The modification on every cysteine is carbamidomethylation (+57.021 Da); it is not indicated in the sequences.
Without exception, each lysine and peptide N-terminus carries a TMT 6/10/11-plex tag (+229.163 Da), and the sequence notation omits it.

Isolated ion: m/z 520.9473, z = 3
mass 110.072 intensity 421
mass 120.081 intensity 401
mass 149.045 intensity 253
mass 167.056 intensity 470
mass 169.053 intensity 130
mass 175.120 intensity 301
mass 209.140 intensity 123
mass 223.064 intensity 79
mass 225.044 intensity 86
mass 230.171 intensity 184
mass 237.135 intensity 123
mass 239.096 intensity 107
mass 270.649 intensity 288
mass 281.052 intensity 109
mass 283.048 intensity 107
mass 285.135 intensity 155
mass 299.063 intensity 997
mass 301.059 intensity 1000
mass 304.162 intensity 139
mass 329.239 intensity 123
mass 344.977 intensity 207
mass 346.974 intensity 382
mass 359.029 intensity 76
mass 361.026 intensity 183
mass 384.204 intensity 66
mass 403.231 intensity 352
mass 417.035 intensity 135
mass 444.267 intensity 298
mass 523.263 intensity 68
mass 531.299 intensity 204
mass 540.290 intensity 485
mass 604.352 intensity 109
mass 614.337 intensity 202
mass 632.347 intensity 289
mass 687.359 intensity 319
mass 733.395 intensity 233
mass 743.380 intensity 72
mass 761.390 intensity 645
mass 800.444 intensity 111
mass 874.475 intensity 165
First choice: VN(deam)STELFHVER
P(correct): 99%
Calculated mass: 1559.8147 Da
Precursor mass error: +3.5 ppm
Matched intensity: 58%
Organism: Mus musculus
Precursor neutral mass: 1559.820 Da
Order not fixed by the main ion series: none
Annotated peaks:
mass 110.072 intensity 421 id Imm-H
mass 120.081 intensity 401 id Imm-F
mass 149.045 intensity 253 id ?
mass 167.056 intensity 470 id ?
mass 169.053 intensity 130 id ?
mass 175.120 intensity 301 id y1
mass 209.140 intensity 123 id int. HV-CO
mass 223.064 intensity 79 id ?
mass 225.044 intensity 86 id ?
mass 230.171 intensity 184 id tag ion
mass 237.135 intensity 123 id int. HV
mass 239.096 intensity 107 id ?
mass 270.649 intensity 288 id y4^2+
mass 281.052 intensity 109 id ?
mass 283.048 intensity 107 id ?
mass 285.135 intensity 155 id int. FH
mass 299.063 intensity 997 id ?
mass 301.059 intensity 1000 id ?
mass 304.162 intensity 139 id y2
mass 329.239 intensity 123 id b1
mass 344.977 intensity 207 id ?
mass 346.974 intensity 382 id ?
mass 359.029 intensity 76 id ?
mass 361.026 intensity 183 id ?
mass 384.204 intensity 66 id int. FHV
mass 403.231 intensity 352 id y3
mass 417.035 intensity 135 id ?
mass 444.267 intensity 298 id b2
mass 523.263 intensity 68 id y4-NH3
mass 531.299 intensity 204 id b3
mass 540.290 intensity 485 id y4
mass 604.352 intensity 109 id a4
mass 614.337 intensity 202 id b4-H2O
mass 632.347 intensity 289 id b4
mass 687.359 intensity 319 id y5
mass 733.395 intensity 233 id a5
mass 743.380 intensity 72 id b5-H2O
mass 761.390 intensity 645 id b5
mass 800.444 intensity 111 id y6
mass 874.475 intensity 165 id b6

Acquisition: Derived from Mus musculus. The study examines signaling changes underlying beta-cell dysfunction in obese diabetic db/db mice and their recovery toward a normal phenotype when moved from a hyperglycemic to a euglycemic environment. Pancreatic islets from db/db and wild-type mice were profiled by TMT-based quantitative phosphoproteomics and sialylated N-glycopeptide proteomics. Experimental condition: strain: C57BL/6J; material: pancreatic islets.